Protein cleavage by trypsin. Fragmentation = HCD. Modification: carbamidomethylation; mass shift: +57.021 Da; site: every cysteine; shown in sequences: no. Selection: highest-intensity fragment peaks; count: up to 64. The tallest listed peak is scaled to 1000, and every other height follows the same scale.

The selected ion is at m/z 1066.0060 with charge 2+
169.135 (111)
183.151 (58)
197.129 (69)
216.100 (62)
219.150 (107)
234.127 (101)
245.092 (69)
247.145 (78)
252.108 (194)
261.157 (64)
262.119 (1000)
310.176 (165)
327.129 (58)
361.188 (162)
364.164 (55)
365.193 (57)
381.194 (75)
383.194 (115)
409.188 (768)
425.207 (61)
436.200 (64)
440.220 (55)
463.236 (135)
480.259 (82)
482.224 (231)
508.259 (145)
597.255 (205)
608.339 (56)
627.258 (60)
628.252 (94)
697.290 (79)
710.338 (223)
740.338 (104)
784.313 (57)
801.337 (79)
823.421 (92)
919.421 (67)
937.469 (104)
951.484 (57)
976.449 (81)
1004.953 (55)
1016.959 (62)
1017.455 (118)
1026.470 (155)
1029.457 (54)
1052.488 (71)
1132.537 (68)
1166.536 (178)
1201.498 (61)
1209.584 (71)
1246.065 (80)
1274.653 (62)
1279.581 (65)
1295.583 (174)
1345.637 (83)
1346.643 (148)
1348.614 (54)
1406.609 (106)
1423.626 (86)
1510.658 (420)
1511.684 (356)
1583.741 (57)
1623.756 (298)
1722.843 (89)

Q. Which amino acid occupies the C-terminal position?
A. Lysine (K).

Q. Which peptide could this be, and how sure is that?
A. FNFVLSQENDNLLDGDYK [99%]

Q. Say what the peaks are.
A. internal SQ 216.100 | internal FV-CO 219.150 | a2 234.127 | b2-NH3 245.092 | internal FV 247.145 | b2 262.119 | y2 310.176 | internal NFV 361.188 | a3 381.194 | b3 409.188 | y3 425.207 | a4 480.259 | y4 482.224 | b4 508.259 | y5 597.255 | y6 710.338 | y7 823.421 | y8 937.469 | y9 1052.488 | y10 1166.536 | y11 1295.583 | y12-NH3 1406.609 | y12 1423.626 | y13 1510.658 | y14 1623.756 | y15 1722.843